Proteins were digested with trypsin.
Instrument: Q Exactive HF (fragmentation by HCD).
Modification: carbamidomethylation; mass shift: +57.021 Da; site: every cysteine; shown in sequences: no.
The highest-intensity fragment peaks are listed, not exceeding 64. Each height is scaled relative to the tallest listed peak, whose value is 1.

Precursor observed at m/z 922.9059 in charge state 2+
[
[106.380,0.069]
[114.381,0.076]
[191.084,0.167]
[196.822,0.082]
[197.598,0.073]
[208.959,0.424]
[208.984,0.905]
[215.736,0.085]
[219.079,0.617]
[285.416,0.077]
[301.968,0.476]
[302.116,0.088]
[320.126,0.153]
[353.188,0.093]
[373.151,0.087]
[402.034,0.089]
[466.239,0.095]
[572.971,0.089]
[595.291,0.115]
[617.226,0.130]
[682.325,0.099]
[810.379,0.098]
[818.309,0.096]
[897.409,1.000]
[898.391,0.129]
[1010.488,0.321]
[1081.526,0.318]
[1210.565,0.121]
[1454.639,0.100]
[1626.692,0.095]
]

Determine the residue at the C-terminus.
The residue is arginine (R).

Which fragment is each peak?
466.239 [y3+ +YQR] | 595.291 [y4+ +E] | 682.325 [y5+ +S] | 810.379 [y6+ +Q] | 897.409 [y7+ +S] | 1010.488 [y8+ +I] | 1081.526 [y9+ +A] | 1210.565 [y10+ +E] | 1454.639 [y12+ +DE] | 219.079 [b2+ +M[+15.9949]A] | 320.126 [b3+ +T] | 302.116 [b3-H2O+] | 373.151 [b4-H2O+] | 617.226 [b6-H2O+] | 191.084 [a2+]

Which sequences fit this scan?
M[+15.9949]ATADEEAISQSEYQR (secure)

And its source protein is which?
Protein kinase superfamily protein (At4g24100, A0A1P8B4A5), residues 350 to 365.

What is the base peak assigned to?
m/z 897.409 is due to y7+, that is, the last 7 residues (SQSEYQR), charge 1+.